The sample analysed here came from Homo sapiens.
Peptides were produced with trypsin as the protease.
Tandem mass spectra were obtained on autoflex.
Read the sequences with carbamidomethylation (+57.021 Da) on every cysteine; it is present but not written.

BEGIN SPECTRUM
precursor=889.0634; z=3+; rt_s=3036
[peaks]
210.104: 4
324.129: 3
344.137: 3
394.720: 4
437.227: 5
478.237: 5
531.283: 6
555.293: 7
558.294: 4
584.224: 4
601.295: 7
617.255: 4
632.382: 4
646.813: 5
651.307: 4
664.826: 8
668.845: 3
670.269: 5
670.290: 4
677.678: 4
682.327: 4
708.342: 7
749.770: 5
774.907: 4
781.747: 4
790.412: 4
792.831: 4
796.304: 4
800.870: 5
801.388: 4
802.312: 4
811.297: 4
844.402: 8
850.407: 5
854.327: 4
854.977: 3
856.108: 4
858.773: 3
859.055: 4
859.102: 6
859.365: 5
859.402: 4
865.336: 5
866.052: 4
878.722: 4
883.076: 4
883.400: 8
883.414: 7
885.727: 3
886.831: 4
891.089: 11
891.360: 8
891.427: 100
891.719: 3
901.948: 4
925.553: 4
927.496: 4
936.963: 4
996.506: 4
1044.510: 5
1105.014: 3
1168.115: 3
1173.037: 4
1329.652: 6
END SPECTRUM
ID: AHDGGIY[Phospho]AISWSPDSTHLLSASGDK (likely, 80%)
Ions assigned:
324.129,b3
558.294,y11²⁺
617.255,b11-H2O²⁺
800.870,y15²⁺
844.402,y16²⁺
865.336,b8
883.076,p-H2O³⁺
883.400,p-NH3³⁺
883.414,p-H2O³⁺+i
927.496,y9